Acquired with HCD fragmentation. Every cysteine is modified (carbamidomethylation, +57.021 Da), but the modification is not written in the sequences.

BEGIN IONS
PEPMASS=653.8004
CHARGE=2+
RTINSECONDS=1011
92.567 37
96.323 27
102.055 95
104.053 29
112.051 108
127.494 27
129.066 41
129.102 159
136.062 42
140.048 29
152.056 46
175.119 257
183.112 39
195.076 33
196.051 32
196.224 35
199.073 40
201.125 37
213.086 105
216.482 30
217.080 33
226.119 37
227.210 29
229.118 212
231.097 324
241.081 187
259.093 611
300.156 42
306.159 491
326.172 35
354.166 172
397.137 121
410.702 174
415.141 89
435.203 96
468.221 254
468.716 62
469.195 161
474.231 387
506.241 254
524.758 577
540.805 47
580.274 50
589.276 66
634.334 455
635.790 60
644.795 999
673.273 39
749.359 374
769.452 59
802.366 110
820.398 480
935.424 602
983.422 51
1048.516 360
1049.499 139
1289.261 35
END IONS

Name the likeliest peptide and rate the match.
EELDADKAEMR, probability 99%

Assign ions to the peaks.
  175.119 y1
  306.159 y2
  435.203 y3
  506.241 y4
  634.334 y5
  749.359 y6
  820.398 y7
  410.702 y7++
  935.424 y8
  468.221 y8++
  1048.516 y9
  524.758 y9++
  589.276 y10++
  259.093 b2
  673.273 b6
  580.274 y10-H2O++
  241.081 b2-H2O
  354.166 b3-H2O
  469.195 b4-H2O
  983.422 b9-H2O
  102.055 a1
  231.097 a2
  644.795 parent-H2O++
  201.125 int. LD-CO
  229.118 int. LD
  300.156 int. LDA
  104.053 Imm-M

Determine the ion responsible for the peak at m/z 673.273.
For m/z 673.273, the assignment is b6: the first 6 residues (EELDAD), charge 1+.

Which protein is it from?
ATP-binding cassette sub-family F member 2 (ABCF2, Q9UG63), residues 197 to 207.